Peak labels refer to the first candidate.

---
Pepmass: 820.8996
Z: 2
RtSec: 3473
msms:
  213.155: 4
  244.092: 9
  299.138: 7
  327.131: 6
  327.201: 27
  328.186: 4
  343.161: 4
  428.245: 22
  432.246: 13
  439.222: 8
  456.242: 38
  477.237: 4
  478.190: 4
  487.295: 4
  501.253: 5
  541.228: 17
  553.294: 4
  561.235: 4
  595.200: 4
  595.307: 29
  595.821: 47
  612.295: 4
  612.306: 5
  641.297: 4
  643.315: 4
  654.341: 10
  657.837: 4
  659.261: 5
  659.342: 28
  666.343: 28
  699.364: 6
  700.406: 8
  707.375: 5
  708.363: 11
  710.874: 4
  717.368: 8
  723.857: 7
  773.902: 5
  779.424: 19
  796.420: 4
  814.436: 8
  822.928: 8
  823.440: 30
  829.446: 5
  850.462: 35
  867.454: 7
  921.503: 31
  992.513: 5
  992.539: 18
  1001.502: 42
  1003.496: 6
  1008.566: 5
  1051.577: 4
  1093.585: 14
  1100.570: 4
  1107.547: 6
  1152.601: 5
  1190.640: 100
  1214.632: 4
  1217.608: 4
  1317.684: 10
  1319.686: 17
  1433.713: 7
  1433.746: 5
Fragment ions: y8 at 1001.502; y8++ at 501.253; y9 at 1100.570; y11++ at 657.837; b2 at 327.131; b4 at 541.228; a2 at 299.138
Proposed peptide: YYVDVPQEEVPFR (90%)
Mods: none
Chemical formula: C77H109N17O23
Mass error: -2.2 ppm
Intensity explained: 10%
Backbone bonds with an ion: 3 of 12
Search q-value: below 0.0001
Protein match: Tubulin-specific chaperone cofactor E-like protein (TBCEL, Q5QJ74)
Residues: 307-319
Observed mass: 1639.785 Da
Stretches of unproven order: V3-D4, P6-R13

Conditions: Sample species: Homo sapiens. Recorded for this sample: material: esophagogastric junction tissue. Protease for the digest: trypsin. Acquisition was done on autoflex.